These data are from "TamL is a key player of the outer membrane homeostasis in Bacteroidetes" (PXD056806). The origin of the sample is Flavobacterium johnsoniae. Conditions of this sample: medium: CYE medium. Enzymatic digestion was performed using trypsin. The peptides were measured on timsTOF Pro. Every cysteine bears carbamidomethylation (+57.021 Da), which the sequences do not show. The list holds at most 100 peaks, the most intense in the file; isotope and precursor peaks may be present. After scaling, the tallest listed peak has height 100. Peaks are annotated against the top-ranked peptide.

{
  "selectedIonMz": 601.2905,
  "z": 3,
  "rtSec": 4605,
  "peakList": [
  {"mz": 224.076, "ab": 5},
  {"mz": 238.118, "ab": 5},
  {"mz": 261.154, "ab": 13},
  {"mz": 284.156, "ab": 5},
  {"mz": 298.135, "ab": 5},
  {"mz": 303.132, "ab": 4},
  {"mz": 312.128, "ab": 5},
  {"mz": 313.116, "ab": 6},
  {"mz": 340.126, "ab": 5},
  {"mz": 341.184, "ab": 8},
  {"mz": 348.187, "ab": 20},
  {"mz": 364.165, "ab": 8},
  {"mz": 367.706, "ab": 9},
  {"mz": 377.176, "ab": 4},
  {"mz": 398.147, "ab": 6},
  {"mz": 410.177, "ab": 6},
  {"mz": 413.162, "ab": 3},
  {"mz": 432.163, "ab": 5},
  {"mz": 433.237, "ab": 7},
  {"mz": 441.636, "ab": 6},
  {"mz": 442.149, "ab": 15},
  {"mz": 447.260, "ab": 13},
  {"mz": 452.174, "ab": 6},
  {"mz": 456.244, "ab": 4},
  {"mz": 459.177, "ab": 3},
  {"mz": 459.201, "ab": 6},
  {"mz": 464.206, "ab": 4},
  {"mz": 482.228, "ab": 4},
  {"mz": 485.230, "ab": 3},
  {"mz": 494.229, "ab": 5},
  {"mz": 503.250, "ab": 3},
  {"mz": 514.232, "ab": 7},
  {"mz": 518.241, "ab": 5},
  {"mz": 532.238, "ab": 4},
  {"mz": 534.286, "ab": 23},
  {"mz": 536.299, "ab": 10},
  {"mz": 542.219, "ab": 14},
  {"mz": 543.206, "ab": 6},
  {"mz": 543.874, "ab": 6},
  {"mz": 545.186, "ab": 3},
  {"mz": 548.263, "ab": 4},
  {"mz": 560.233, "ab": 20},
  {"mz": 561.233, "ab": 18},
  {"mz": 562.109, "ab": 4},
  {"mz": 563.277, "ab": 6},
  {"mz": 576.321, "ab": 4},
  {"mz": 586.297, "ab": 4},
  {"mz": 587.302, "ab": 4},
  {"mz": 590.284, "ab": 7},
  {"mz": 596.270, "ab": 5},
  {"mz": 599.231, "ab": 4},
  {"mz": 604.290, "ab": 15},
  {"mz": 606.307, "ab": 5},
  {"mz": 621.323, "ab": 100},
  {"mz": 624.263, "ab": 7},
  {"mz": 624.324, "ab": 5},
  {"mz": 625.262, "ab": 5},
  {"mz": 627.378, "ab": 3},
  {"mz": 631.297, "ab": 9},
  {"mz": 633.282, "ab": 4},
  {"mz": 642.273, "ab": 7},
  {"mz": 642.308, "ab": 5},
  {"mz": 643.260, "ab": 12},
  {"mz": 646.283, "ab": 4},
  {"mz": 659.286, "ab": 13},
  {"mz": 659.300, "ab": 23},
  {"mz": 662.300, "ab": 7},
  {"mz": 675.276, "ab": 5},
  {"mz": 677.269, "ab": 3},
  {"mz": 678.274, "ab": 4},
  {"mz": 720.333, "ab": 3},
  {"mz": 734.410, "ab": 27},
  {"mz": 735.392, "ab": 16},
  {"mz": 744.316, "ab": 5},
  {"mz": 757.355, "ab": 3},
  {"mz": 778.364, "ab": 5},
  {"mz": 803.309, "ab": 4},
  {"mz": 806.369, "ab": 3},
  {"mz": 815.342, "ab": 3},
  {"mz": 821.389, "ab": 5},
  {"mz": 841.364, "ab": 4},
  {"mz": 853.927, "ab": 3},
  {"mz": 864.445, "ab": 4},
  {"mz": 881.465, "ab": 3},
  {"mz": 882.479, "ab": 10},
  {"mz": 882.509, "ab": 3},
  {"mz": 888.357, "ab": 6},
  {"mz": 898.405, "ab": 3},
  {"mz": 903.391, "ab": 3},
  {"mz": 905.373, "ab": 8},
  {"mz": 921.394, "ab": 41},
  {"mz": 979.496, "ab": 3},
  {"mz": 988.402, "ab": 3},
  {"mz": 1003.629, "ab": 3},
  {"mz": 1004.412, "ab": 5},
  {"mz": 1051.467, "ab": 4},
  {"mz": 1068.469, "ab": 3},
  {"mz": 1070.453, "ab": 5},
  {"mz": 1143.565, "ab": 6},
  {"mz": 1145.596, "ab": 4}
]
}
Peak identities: 621.32 y6, 921.39 b8, 734.41 y7, 534.29 y5, 659.30 b6, 560.23 b5, 348.19 y3, 604.29 y6-17, 542.22 b5-18, 261.15 y2, 447.26 y4, 367.71 y7^2+, 642.27 b6-17, 543.21 b5-17, 1143.57 y10, 563.28 y10-18^2+, 778.36 y14-17^2+, 532.24 a5, 864.45 y8-17, 806.37 b7, 903.39 b8-18, 1068.47 b9, 881.47 y8
Rank 1: TQSNEVFDFLSSVSNK
Conf.: 99%
Not ruled out: none
Modifications: none | Monoisotopic mass: 1800.8530 Da | Precursor error: -1.9 ppm | Intensity explained: 46% | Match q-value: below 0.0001